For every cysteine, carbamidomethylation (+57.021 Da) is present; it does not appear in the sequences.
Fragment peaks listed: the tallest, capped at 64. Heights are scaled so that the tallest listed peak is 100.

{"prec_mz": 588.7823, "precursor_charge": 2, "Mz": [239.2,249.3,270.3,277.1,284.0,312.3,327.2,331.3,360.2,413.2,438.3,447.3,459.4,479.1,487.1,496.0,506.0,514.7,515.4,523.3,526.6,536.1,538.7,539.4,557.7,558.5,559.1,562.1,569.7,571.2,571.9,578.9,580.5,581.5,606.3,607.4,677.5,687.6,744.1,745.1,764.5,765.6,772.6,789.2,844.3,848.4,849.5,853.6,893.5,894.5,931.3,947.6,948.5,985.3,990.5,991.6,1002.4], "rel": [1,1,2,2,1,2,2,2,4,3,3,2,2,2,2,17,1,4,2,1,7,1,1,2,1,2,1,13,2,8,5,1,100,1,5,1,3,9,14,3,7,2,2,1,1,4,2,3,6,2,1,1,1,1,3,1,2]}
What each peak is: 459.4 y3, 606.3 y4, 677.5 y5, 764.5 y6, 893.5 y7, 990.5 y8, 496.0 y8(2+), 413.2 b3, 571.2 b5, 438.3 y7-H2O(2+), 848.4 b7-NH3, 607.4 y4 13C, 765.6 y6 13C, 849.5 b7-NH3 13C, 894.5 y7 13C, 991.6 y8 13C
Hits: {"WPESAFFHR": "99%"}
Elemental formula: C57H73N15O13
Theoretical neutral mass: 1175.5512 Da
Observed mass: 1175.550 Da

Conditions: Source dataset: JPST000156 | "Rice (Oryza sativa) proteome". organism=Oryza sativa. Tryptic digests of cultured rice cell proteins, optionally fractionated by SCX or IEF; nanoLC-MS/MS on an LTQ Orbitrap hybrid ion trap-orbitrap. Sample details: material: undifferentiated cultured cells; extract: tryptic digest. Enzymatic digestion was performed using trypsin. Instrument of acquisition: LTQ Orbitrap. Low-resolution MS/MS; allow 0.5 m/z on fragment masses.